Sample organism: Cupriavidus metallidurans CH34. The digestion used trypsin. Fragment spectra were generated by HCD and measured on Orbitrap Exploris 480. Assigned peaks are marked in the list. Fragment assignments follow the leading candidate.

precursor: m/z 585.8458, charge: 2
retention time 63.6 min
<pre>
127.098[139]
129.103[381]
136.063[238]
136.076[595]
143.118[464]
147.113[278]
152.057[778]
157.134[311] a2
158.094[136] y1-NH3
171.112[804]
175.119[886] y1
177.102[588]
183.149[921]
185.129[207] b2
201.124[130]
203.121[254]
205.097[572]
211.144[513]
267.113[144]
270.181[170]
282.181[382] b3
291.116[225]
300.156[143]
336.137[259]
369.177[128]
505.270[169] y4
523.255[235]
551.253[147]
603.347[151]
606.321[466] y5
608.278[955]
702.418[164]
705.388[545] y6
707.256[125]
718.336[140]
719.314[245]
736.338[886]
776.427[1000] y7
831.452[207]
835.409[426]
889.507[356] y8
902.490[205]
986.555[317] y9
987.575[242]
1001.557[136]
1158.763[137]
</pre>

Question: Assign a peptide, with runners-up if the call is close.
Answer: ALPLAVTTTQR
P(correct): 99%
Competing matches: none close

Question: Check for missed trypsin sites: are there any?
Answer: No missed sites.